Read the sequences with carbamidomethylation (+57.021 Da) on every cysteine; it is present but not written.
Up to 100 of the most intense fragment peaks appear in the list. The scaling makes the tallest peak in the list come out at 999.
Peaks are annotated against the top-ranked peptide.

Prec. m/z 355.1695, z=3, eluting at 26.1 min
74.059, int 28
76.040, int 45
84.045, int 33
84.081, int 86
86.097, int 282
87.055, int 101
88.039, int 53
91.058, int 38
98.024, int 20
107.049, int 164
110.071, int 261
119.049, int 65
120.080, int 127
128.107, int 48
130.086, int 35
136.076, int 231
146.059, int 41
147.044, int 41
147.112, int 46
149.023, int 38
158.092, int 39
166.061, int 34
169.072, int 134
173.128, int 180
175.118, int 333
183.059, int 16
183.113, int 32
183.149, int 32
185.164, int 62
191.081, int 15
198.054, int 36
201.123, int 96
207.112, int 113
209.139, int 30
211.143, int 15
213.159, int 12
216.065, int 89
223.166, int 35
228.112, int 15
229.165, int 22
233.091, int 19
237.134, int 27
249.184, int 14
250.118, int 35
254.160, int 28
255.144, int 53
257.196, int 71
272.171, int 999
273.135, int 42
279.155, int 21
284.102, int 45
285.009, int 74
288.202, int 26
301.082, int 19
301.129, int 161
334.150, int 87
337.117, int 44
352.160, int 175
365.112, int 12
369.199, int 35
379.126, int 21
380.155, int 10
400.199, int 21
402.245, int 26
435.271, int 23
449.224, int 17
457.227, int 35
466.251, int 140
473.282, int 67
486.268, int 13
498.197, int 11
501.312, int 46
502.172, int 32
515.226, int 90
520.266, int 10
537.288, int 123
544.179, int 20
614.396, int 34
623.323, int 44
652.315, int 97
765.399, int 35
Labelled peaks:
87.055  a1
88.039  immonium D
110.071  immonium H
136.076  immonium Y
158.092  y1-NH3
175.118  y1
250.118  a2
254.160  y2-H2O
255.144  y2-NH3
272.171  y2
352.160  HVD internal
400.199  YHV internal
486.268  y4
515.226  YHVD internal
623.323  y5
Match: NYYHVDPR
Posterior probability: 95%
Alternative assignments: nothing close
Formula: C48H66N14O14
Monoisotopic mass: 1062.4883 Da
Precursor mass error: -1.5 ppm
Cleavages seen: 4 of 7
Protein: Beta-hexosaminidase (G4VHP9)
Residues: 433-440
Organism: Schistosoma mansoni
Precursor neutral mass: 1062.487 Da
Probable co-eluting peptide: VTVIDAPGHR, 3+, precursor 355.53. Ions: b2 201.123, y3 369.199, y4 466.251, y5 537.288, y6 652.315, y7 765.399

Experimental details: The sample was obtained from Schistosoma mansoni. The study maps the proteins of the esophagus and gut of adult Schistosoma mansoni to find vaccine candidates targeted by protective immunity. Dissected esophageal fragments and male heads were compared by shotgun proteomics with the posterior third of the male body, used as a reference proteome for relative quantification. The protease here was trypsin.